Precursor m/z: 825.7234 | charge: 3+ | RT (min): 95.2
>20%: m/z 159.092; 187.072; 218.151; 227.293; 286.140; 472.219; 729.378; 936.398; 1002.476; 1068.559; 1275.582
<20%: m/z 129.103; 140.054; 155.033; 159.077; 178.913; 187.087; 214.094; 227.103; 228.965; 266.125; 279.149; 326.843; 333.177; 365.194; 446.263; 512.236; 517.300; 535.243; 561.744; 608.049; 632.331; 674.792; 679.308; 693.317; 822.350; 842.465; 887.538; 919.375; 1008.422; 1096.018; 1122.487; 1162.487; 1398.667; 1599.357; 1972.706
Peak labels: imm W = 159.09, y7 = 729.38, y19++ = 1002.48, b3 = 286.14, b2 = 187.07, y10 = 1068.56, b4 = 472.22, y2 = 218.15, y8 = 842.47, a2 = 159.08, y3 = 333.18, y5 = 517.30, internal-PGWGH = 535.24, internal-PDALD = 512.24, y1-H2O = 129.10, internal-PE = 227.10, y7++ = 365.19, internal-GHA = 266.13, y6 = 632.33, y13 = 1398.67, y4 = 446.26
Candidates:
1) DAVWPGWGHASENPELPDALDAK (high)
Mods: none
Chemical formula: C111H159N29O36
Theoretical neutral mass: 2474.1503 Da
Explained intensity: 64%
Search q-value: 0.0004

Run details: Species of origin: Arabidopsis thaliana. The peptides result from digestion with trypsin. Note that the data were acquired on Orbitrap Exploris 480 with HCD fragmentation.